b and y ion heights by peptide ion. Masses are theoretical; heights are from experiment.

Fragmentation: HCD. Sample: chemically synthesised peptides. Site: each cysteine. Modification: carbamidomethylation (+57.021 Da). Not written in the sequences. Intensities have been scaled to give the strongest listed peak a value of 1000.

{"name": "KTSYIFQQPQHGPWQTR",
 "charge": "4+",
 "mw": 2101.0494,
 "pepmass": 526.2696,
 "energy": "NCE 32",
 "peak_mz": [175.119, 230.150, 276.167, 344.182, 369.521, 370.703, 404.225, 441.222, 480.245, 505.252, 553.778, 590.305, 593.329, 681.837, 687.357, 740.398, 744.379, 755.371, 868.456, 881.438, 1106.549],
 "I": [170, 36, 81, 34, 91, 28, 49, 501, 322, 93, 1000, 51, 885, 95, 242, 327, 770, 193, 173, 373, 164],
 "ann": ["y1", "b2", "y2", "y5++", "y9+++", "b6++", "y3", "y7++", "b4", "y8++", "y9++", "y4", "b5", "y11++", "y5", "b6", "y6", "y12++", "b7", "y7", "y9"]}

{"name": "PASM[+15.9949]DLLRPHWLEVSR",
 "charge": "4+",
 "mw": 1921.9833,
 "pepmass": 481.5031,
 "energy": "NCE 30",
 "peak_mz": [169.097, 175.119, 256.129, 262.151, 302.177, 361.219, 378.862, 395.216, 440.889, 450.734, 478.583, 490.262, 499.260, 512.272, 518.192, 521.598, 556.628, 567.790, 585.638, 590.323, 603.346, 609.317, 646.865, 660.830, 703.407, 717.372, 760.920, 781.893, 789.425, 834.438, 877.954, 900.461, 1023.537],
 "I": [155, 80, 25, 100, 16, 260, 58, 49, 100, 25, 22, 1000, 26, 70, 126, 17, 62, 777, 231, 117, 760, 242, 243, 55, 141, 20, 323, 18, 162, 63, 22, 58, 23],
 "ann": ["b2", "y1", "b3", "y2", "y5++", "y3", "b10+++", "y6++", "b11+++", "b8++", "b12+++", "y4", "b9++", "y8++", "b5", "b13+++", "y13+++", "b10++", "y14+++", "y9++", "y5", "y15+++", "y10++", "b11++", "y11++", "b12++", "y12++", "b13++", "y6", "y13++", "y14++", "b8", "y8"]}

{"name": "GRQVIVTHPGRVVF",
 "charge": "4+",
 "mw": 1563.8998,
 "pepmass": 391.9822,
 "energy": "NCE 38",
 "peak_mz": [166.086, 171.598, 214.130, 265.155, 337.703, 342.188, 406.232, 441.257, 456.756, 506.290, 520.324, 554.341, 577.346, 674.398, 676.396, 811.457, 912.505],
 "I": [108, 11, 388, 9, 48, 509, 99, 373, 19, 13, 18, 25, 72, 1000, 45, 68, 60],
 "ann": ["y1", "b3++", "b2", "y2", "y6++", "b3", "y7++", "b4", "y8++", "y9++", "y4", "b5", "y5", "y6", "y12++", "y7", "y8"]}

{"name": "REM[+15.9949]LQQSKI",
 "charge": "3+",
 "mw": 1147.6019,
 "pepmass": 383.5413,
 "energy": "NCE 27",
 "peak_mz": [217.097, 260.197, 286.151, 347.229, 433.186, 475.287, 546.270, 603.346, 674.329],
 "I": [529, 144, 295, 127, 1000, 177, 267, 54, 72],
 "ann": ["b3++", "y2", "b2", "y3", "b3", "y4", "b4", "y5", "b5"]}

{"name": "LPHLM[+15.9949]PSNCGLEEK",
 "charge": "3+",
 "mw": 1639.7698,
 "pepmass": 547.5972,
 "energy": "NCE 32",
 "peak_mz": [147.113, 211.144, 276.155, 304.665, 348.203, 396.707, 405.198, 453.729, 461.287, 517.235, 518.282, 575.304, 608.323, 735.334, 764.350, 792.407, 849.377, 906.450, 936.409, 1033.462],
 "I": [653, 173, 293, 222, 167, 191, 259, 89, 264, 292, 202, 711, 1000, 670, 194, 134, 675, 137, 204, 177],
 "ann": ["y1", "b2", "y2", "b5++", "b3", "b7++", "y3", "b8++", "b4", "y9++", "y4", "y5", "b5", "y6", "y13++", "b7", "y7", "b8", "y8", "y9"]}

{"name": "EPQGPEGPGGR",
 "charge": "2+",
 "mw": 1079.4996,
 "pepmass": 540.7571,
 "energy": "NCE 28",
 "peak_mz": [175.119, 227.103, 335.169, 386.215, 412.183, 427.709, 443.236, 476.236, 669.331, 726.353],
 "I": [366, 560, 276, 282, 249, 423, 887, 247, 1000, 955],
 "ann": ["y1", "b2", "y7++", "y4", "b4", "y9++", "y5", "y10++", "y7", "y8"]}

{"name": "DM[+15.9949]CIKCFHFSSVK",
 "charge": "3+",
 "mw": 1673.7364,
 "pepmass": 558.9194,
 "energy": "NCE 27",
 "peak_mz": [147.113, 263.070, 352.690, 420.245, 423.100, 426.224, 506.239, 554.722, 567.314, 570.287, 626.829, 706.844, 715.289],
 "I": [772, 265, 146, 203, 96, 97, 223, 330, 397, 277, 227, 1000, 150],
 "ann": ["y1", "b2", "y6++", "y4", "b3", "y7++", "y8++", "b8++", "y5", "y9++", "y10++", "y11++", "b11++"]}

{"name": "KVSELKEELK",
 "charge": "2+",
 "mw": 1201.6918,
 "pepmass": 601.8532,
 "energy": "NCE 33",
 "peak_mz": [147.113, 228.171, 260.197, 389.239, 488.271, 518.282, 537.806, 557.329, 646.377, 759.461, 888.504, 943.509, 975.536, 1056.594, 1074.604],
 "I": [286, 88, 199, 48, 60, 139, 76, 74, 125, 141, 80, 164, 1000, 120, 349],
 "ann": ["y1", "b2", "y2", "y3", "y8++", "y4", "y9++", "b5", "y5", "y6", "y7", "b8", "y8", "b9", "y9"]}

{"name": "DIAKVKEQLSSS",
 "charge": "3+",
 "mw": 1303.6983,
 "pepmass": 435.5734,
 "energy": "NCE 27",
 "peak_mz": [106.050, 193.082, 229.118, 280.114, 300.155, 428.250, 456.761, 503.282, 513.303, 527.319, 538.801, 556.819, 600.335, 784.456, 912.515],
 "I": [1000, 266, 547, 21, 106, 44, 66, 54, 107, 115, 229, 144, 212, 24, 21],
 "ann": ["y1", "y2", "b2", "y3", "b3", "b4", "b8++", "y9++", "b9++", "b5", "y10++", "b10++", "b11++", "b7", "b8"]}

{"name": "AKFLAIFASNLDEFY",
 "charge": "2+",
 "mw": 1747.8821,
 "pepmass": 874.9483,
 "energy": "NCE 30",
 "peak_mz": [182.081, 200.139, 329.150, 460.292, 531.329, 644.413, 646.356, 710.877, 784.411, 791.481, 862.519, 949.551, 1105.484, 1176.678, 1291.704, 1420.747],
 "I": [842, 206, 1000, 178, 348, 618, 114, 234, 135, 247, 204, 101, 112, 166, 197, 385],
 "ann": ["y1", "b2", "y2", "b4", "b5", "b6", "b12++", "b13++", "b14++", "b7", "b8", "b9", "y9", "b11", "b12", "b13"]}

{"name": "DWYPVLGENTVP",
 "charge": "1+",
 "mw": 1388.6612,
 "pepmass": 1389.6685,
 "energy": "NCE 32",
 "peak_mz": [302.114, 465.177, 562.230, 661.298, 774.382, 831.404, 960.446, 1175.537],
 "I": [1000, 600, 417, 305, 378, 162, 109, 77],
 "ann": ["b2", "b3", "b4", "b5", "b6", "b7", "b8", "b10"]}

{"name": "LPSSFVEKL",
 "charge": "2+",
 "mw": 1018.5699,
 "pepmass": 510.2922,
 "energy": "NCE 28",
 "peak_mz": [132.102, 211.144, 260.197, 298.176, 318.192, 385.208, 389.239, 405.224, 444.745, 453.750, 488.308, 532.277, 631.345, 635.376, 722.408, 760.388, 809.440, 888.483, 906.493],
 "I": [26, 83, 67, 19, 4, 7, 38, 5, 59, 1000, 35, 13, 27, 35, 74, 59, 291, 34, 260],
 "ann": ["y1", "b2", "y2", "b3", "y5++", "b4", "y3", "y7++", "b8++", "y8++", "y4", "b5", "b6", "y5", "y6", "b7", "y7", "b8", "y8"]}

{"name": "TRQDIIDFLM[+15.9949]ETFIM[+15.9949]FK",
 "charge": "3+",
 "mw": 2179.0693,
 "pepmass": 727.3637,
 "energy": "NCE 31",
 "peak_mz": [147.113, 294.181, 421.722, 441.217, 495.256, 501.242, 554.301, 614.326, 701.369, 727.410, 802.417, 842.437, 931.459, 989.505, 1078.495, 1102.589],
 "I": [96, 165, 75, 163, 155, 187, 91, 276, 92, 1000, 169, 703, 154, 433, 179, 241],
 "ann": ["y1", "y2", "b7++", "y3", "b8++", "b4", "y4", "b5", "y5", "b6", "y6", "b7", "y7", "b8", "y8", "b9"]}

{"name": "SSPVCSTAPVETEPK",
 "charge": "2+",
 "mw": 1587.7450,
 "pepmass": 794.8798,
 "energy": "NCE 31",
 "peak_mz": [147.113, 175.071, 244.166, 272.124, 371.193, 373.208, 400.213, 474.256, 531.223, 603.298, 609.787, 618.255, 659.321, 707.848, 751.364, 790.340, 799.420, 870.457, 971.504, 1058.536, 1218.567, 1317.635, 1414.688],
 "I": [30, 29, 415, 158, 132, 43, 17, 146, 37, 100, 82, 17, 17, 636, 24, 14, 819, 373, 306, 608, 1000, 155, 32],
 "ann": ["y1", "b2", "y2", "b3", "b4", "y3", "y7++", "y4", "b5", "y5", "y11++", "b6", "y12++", "y13++", "y14++", "b8", "y7", "y8", "y9", "y10", "y11", "y12", "y13"]}